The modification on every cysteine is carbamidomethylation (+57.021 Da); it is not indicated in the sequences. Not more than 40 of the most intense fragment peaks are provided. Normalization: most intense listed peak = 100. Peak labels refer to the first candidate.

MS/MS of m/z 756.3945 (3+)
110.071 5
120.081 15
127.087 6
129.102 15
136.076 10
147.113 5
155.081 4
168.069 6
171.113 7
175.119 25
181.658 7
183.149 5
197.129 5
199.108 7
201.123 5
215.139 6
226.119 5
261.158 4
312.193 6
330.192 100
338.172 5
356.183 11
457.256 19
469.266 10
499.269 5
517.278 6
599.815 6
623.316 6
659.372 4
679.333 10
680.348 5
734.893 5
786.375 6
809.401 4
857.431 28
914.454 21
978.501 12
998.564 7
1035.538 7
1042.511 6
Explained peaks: 175.12 [y1 +R] | 1042.51 [y8] | 599.82 [y9 2+ +R] | 857.43 [y14 2+] | 914.45 [y15 2+ +N] | 978.50 [y16 2+ +K] | 199.11 [b2 +TP] | 312.19 [b3 +I] | 469.27 [b9-NH3 2+] | 171.11 [a2] | 120.08 [imm F] | 136.08 [imm Y]
Candidate peptides: {"TPIKNPVGFDRPQFFGQYR": 0.90}
Chemical formula: C106H155N29O27 | From protein: Possible beta-1,3-glucanase (Rv0315, O07242) | Location: 82-100 | Species: Mycobacterium tuberculosis | Observed mass: 2266.162 Da | Residues whose order the peaks leave open: T1-P2, P6-D10, P12-Y18

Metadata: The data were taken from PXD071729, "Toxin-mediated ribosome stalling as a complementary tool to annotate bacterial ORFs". Species of origin: Mycobacterium tuberculosis H37Rv. Enzyme used for proteolysis: trypsin. The spectra were recorded on Orbitrap Eclipse.